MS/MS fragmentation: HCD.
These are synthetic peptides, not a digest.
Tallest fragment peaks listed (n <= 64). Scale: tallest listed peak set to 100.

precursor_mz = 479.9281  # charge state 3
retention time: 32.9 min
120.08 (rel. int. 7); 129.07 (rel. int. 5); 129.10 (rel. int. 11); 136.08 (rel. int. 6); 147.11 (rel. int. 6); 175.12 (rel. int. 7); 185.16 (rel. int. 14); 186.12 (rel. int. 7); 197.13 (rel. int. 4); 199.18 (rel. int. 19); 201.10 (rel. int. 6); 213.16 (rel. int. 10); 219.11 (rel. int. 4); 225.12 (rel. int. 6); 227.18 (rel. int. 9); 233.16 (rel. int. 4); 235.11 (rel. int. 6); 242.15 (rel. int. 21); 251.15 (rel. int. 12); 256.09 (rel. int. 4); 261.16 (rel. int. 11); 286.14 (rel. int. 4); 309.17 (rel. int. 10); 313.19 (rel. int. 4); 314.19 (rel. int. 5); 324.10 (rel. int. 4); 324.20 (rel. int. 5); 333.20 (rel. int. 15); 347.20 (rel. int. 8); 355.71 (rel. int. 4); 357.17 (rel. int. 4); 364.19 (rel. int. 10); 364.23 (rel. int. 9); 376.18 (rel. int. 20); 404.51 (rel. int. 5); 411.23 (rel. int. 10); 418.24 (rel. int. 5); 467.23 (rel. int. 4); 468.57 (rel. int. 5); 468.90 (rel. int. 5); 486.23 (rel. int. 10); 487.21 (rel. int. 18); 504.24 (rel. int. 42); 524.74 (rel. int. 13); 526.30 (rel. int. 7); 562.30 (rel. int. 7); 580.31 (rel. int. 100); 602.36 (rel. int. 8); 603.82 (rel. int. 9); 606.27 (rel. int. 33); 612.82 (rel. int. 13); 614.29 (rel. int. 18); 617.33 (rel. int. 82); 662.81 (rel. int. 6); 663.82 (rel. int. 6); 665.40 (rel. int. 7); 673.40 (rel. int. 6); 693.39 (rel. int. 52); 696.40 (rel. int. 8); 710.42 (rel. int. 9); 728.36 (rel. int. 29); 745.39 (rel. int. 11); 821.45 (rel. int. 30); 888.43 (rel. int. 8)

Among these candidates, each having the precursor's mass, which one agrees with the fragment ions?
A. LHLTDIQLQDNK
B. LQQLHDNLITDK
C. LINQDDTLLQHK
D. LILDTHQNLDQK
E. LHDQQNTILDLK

Answer: A
Matched ions (b and y): 14 for A, 2 for B, 2 for C, 9 for D and 2 for E.

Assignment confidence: 0.99
Fragment ions: 129.10 [y1-H2O], 147.11 [y1], 242.15 [internal IQ], 251.15 [b2], 261.16 [y2], 309.17 [y5 2+], 347.20 [b6 2+], 357.17 [internal DIQ], 364.19 [y6-H2O 2+], 364.23 [b3], 376.18 [y3], 411.23 [b7 2+], 467.23 [internal HLTD], 486.23 [y4-H2O], 487.21 [y4-NH3], 504.24 [y4], 562.30 [b5-H2O], 580.31 [b5], 617.33 [y5], 665.40 [a6], 693.39 [b6], 728.36 [y6-NH3], 745.39 [y6], 821.45 [b7]